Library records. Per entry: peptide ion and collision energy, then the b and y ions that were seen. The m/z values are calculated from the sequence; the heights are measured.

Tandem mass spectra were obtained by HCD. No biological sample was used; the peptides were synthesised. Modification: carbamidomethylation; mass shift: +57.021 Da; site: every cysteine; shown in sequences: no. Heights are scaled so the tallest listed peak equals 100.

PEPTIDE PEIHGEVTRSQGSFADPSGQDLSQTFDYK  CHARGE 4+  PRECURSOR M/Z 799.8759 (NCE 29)
147.113 7 y1
227.103 8 b2
310.176 16 y2
340.187 3 b3
425.203 9 y3
477.246 6 b4
571.273 10 b16+++
572.271 9 y4
603.624 2 b17+++
617.812 5 b11++
622.793 2 y10++
646.323 4 b12++
651.304 2 y11++
663.310 3 b6
673.319 17 y5
689.839 8 b13++
732.670 4 b21+++
743.346 15 y13++
762.378 3 b7
763.373 11 b14++
770.365 3 b22+++
798.892 21 b15++
801.378 11 y6
836.378 2 y15++
856.405 100 b16++
863.426 2 b8
888.410 38 y7
888.412 38 y24+++
904.932 3 b17++
948.448 10 b18++
976.958 8 b19++
1001.494 11 y8
1040.988 4 b20++
1098.501 14 b21++
1116.521 18 y9
1244.579 5 y10
1301.601 3 y11
1711.803 3 b16

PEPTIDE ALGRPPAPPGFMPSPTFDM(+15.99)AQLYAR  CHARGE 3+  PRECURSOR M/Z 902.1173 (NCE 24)
175.119 3 y1
185.128 2 b2
242.150 1 b3
246.156 6 y2
380.727 5 b8++
398.251 8 b4
409.219 7 y3
429.253 1 b9++
457.764 5 b10++
492.234 1 y8++
522.303 6 y4
531.298 50 b11++
565.769 2 y9++
592.357 1 b6
596.818 40 b12++
645.345 7 b13++
650.362 5 y5
663.394 28 b7
664.819 67 y11++
688.861 12 b14++
708.335 4 y12++
721.399 5 y6
737.387 1 b15++
756.861 100 y13++
760.446 2 b8
787.911 3 b16++
822.381 15 y14++
861.445 4 b17++
868.435 6 y7
914.521 7 b10
918.959 1 b18++
983.461 10 y8
1021.479 16 y18++
1027.995 3 b20++
1061.589 28 b11
1092.024 2 b21++
1130.530 8 y9
1148.566 3 b22++
1154.050 2 y21++
1192.630 76 b12
1231.578 4 y10
1260.612 3 y23++
1265.616 2 b24++
1328.630 23 y11
1376.714 15 b14
1415.662 8 y12
1512.715 42 y13
1643.756 2 y14

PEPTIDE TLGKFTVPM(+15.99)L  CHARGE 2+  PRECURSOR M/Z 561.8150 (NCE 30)
132.102 2 y1
215.139 15 b2
272.160 1 b3
279.137 11 y2
374.224 1 b7++
376.190 100 y3
400.255 3 b4
422.750 8 b8++
475.258 3 y4
496.268 1 b9++
511.291 1 y9++
547.324 5 b5
648.372 6 b6
747.440 42 b7
844.493 6 b8
851.470 1 y7
908.491 20 y8
991.528 3 b9
1021.575 1 y9

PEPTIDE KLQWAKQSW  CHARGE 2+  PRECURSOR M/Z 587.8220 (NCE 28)
205.097 50 y1
242.186 29 b2
292.129 100 y2
370.245 37 b3
420.188 18 y3
442.261 17 b7++
467.233 5 y7++
485.777 64 b8++
523.775 2 y8++
548.283 40 y4
556.324 25 b4
619.320 45 y5
627.361 45 b5
755.456 59 b6
805.399 60 y6
883.515 48 b7
933.458 52 y7
970.547 24 b8
1046.542 38 y8

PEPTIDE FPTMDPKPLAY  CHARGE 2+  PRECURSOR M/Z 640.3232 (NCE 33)
182.081 35 y1
245.128 23 b2
253.118 15 y2
346.176 15 b3
366.202 2 y3
457.726 2 b8++
463.255 60 y4
477.217 4 b4
514.268 6 b9++
549.786 7 b10++
566.789 37 y10++
591.350 6 y5
592.244 39 b5
688.403 100 y6
803.430 11 y7
817.391 9 b7
934.470 12 y8
1027.528 3 b9
1035.518 22 y9
1098.565 4 b10
1132.571 3 y10

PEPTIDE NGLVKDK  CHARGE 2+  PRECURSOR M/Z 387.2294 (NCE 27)
147.113 30 y1
172.072 53 b2
262.140 32 y2
285.156 31 b3
330.208 35 y6++
390.235 35 y3
489.303 100 y4
602.387 27 y5
627.346 7 b6
659.409 79 y6

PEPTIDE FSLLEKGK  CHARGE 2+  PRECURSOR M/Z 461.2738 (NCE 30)
147.113 5 y1
204.134 5 y2
235.108 20 b2
332.229 8 y3
344.224 11 y6++
348.192 3 b3
387.740 10 y7++
461.272 100 y4
461.276 100 b4
574.356 26 y5
590.318 1 b5
687.440 29 y6
774.472 22 y7

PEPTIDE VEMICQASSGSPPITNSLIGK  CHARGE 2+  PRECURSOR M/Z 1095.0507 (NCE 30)
147.113 3 y1
204.134 23 y2
229.118 39 b2
317.218 14 y3
360.159 34 b3
430.302 5 y4
473.243 10 b4
517.334 10 y5
631.377 11 y6
633.273 5 b5
732.425 25 y7
761.332 5 b6
832.369 9 b7
845.509 1 y8
919.401 2 b8
942.562 9 y9
1006.433 1 b9
1039.615 100 y10
1126.647 11 y11
1150.487 4 b11
1183.668 16 y12
1270.700 16 y13
1357.732 21 y14
1428.769 13 y15
1556.828 3 y16
1716.859 4 y17

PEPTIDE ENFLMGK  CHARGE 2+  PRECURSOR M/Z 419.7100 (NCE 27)
147.113 13 y1
204.134 82 y2
244.093 9 b2
298.167 4 y5++
335.175 100 y3
355.189 1 y6++
391.161 3 b3
448.259 38 y4
504.245 1 b4
595.327 33 y5
709.370 7 y6

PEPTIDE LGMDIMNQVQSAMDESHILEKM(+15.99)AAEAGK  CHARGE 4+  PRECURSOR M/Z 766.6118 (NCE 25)
147.113 7 y1
171.113 19 b2
204.134 5 y2
275.171 7 y3
302.153 6 b3
417.180 43 b4
475.251 5 y5
532.276 5 y10++
546.288 6 y6
592.615 8 y16+++
616.294 8 y17+++
657.348 11 y12++
661.305 26 b6
687.991 8 y19+++
700.864 9 y13++
721.014 6 y20+++
765.385 13 y14++
775.348 9 b7
801.714 14 y22+++
821.419 10 y8
822.898 29 y15++
840.053 13 b22+++
845.394 28 y23+++
883.089 7 y24+++
887.411 7 b24+++
888.419 64 y16++
903.406 38 b8
923.937 38 y17++
950.461 8 y9
967.453 100 y18++
1002.475 21 b9
1031.483 79 y19++
1081.017 28 y20++

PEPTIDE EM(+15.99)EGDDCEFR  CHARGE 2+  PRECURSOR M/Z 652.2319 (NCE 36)
175.119 41 y1
277.085 16 b2
322.187 66 y2
363.647 1 y5++
451.230 20 y3
611.261 80 y4
726.288 73 y5
841.315 36 y6
898.336 100 y7
1027.379 88 y8